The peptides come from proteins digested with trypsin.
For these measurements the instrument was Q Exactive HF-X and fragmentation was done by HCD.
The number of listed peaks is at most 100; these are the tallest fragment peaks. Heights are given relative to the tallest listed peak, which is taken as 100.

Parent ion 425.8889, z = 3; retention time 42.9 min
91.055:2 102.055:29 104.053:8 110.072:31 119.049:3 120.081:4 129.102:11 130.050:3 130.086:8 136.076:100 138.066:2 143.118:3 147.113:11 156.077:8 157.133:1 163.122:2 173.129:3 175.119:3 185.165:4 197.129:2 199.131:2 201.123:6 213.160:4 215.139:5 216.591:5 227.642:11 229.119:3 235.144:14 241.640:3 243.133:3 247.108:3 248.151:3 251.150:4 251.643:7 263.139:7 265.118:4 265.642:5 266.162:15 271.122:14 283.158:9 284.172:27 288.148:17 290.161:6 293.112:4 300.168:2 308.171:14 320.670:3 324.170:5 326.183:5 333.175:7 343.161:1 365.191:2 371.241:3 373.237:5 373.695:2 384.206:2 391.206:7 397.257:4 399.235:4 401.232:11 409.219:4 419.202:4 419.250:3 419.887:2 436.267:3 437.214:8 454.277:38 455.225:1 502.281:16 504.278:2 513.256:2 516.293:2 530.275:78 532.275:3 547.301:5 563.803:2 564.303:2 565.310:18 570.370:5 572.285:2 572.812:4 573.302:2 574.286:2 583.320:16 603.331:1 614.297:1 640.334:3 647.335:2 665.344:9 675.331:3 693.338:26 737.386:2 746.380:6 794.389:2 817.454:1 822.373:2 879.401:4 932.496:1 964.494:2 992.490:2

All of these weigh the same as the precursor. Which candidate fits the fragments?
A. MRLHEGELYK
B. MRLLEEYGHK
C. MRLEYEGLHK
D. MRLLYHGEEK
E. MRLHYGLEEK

Result: C, MRLEYEGLHK.

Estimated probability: 0.99
Fragment annotation: 136.076 Y immonium, 530.275 b4, 454.277 y4, 110.072 H immonium, 102.055 E immonium, 284.172 y2, 693.338 b5, 565.310 y5-H2O, 288.148 b2, 502.281 a4, 583.320 y5, 266.162 y2-H2O, 271.122 b2-NH3, 308.171 int(GLH), 401.232 b3, 147.113 y1, 129.102 y1-H2O, 227.642 y4 2+, 665.344 a5, 283.158 y5-H2O 2+, 104.053 M immonium, 437.214 int(EGLH), 130.086 y1-NH3, 746.380 y6, 201.123 b3 2+, 265.642 b4 2+, 215.139 int(LE-CO), 373.237 a3, 265.118 int(EY-CO), 397.257 y3, 879.401 b7, 251.150 int(LH), 399.235 int(RLE), 293.112 int(EY), 572.812 y9 2+, 436.267 y4-H2O, 675.331 b5-H2O, 243.133 int(LE), 564.303 y9-H2O 2+ isotope, 964.494 a8, 563.803 y9-H2O 2+, 373.695 y6 2+, 419.887 precursor-H2O 3+, 992.490 b8, 384.206 b3-NH3, 199.131 y3 2+